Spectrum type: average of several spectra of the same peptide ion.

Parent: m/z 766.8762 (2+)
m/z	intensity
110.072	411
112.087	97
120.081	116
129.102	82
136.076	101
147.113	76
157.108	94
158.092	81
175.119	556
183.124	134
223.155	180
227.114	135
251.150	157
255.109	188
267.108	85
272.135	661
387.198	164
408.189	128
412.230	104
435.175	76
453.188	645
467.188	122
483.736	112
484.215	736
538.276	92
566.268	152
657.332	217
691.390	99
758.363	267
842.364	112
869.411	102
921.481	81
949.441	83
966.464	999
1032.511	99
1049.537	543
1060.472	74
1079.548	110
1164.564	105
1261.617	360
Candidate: RDPN(deam)QTEFAQAVR
Est. probability: 99%
Runners-up: -
Mods: deamidation on N4 | Chemical formula: C64H101N21O23 | Monoisotopic mass: 1531.7379 Da | Intensity explained: 50% | Taxon: Escherichia coli
Matched peaks: 175.119 -> y1; 691.390 -> y6; 921.481 -> y8; 1049.537 -> y9; 1164.564 -> y10; 1261.617 -> y11; 272.135 -> b2; 484.215 -> b4; 842.364 -> b7; 1060.472 -> b9; 157.108 -> y1-H2O; 158.092 -> y1-NH3; 1032.511 -> y9-NH3; 255.109 -> b2-NH3; 467.188 -> b4-NH3; 758.363 -> precursor-NH3 2+; 112.087 -> imm(R-NH3); 120.081 -> imm(F)

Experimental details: Organism of origin: Escherichia coli. Fragmentation used: HCD.